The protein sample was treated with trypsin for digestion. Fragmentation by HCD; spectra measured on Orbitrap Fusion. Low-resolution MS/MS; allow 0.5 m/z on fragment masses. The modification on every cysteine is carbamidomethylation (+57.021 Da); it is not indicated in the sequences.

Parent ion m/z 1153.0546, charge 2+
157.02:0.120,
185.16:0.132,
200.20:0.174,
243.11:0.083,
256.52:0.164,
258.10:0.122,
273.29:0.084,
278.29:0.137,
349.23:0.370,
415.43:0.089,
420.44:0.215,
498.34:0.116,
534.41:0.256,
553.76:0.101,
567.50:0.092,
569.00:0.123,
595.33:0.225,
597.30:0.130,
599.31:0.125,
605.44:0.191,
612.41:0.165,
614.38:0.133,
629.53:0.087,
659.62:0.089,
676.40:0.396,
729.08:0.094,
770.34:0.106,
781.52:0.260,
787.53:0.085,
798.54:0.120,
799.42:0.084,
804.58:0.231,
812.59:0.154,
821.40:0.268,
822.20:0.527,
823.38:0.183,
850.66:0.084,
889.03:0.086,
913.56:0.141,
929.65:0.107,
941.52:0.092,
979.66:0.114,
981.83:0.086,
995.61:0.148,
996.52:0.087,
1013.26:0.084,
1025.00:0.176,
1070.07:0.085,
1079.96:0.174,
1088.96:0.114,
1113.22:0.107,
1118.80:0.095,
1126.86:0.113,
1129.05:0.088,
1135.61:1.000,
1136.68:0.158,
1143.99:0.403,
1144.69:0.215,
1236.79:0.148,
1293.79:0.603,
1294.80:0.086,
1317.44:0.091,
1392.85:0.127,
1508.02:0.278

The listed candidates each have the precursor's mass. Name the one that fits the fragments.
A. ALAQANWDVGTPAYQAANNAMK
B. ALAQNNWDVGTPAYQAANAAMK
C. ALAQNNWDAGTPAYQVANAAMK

B, peptide ALAQNNWDVGTPAYQAANAAMK. In terms of matched b and y ions, the counts are 6 for A, 19 for B and 15 for C.

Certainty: almost certain, 99%
Assignments:
mz,ion
278.29,y2
349.23,y3
420.44,y4
534.41,y5
605.44,y6
676.40,y7
804.58,y8
1135.61,y11
1236.79,y12
1293.79,y13
1392.85,y14
1508.02,y15
185.16,b2
256.52,b3
498.34,b5
612.41,b6
798.54,b7
913.56,b8
787.53,y8-NH3
595.33,b6-NH3
781.52,b7-NH3
995.61,b9-NH3
1143.99,parent-H2O^2
996.52,b9-NH3 iso1
1136.68,y11 iso1
1294.80,y13 iso1